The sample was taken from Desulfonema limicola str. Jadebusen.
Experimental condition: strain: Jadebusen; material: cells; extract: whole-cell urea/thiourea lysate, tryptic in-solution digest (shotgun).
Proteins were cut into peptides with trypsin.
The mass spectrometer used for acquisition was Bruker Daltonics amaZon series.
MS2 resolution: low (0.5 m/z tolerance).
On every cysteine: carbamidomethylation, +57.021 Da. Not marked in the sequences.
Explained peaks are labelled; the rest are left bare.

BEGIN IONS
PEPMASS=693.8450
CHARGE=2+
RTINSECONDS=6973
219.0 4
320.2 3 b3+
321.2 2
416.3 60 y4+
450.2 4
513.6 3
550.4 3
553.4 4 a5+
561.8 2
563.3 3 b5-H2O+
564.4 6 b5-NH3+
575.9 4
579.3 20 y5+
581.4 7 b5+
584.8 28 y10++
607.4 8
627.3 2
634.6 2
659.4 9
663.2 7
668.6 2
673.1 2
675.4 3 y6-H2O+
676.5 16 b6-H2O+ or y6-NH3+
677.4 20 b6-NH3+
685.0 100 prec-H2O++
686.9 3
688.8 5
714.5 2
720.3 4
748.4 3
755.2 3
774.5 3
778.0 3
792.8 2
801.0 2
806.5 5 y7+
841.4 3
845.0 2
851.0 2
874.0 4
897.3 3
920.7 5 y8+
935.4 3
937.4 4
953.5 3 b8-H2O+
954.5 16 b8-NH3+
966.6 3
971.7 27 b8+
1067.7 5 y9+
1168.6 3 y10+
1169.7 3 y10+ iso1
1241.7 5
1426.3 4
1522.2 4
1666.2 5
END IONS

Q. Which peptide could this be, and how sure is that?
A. AFTFNINYPGDK
ID confidence: near certain, 99%

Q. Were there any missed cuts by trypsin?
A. No missed sites.

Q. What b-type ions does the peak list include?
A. b3, b5 and b8.

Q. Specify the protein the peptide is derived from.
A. Immunoglobulin-like fold-containing (dnl_07820, A0A975B4D1), residues 70 to 81.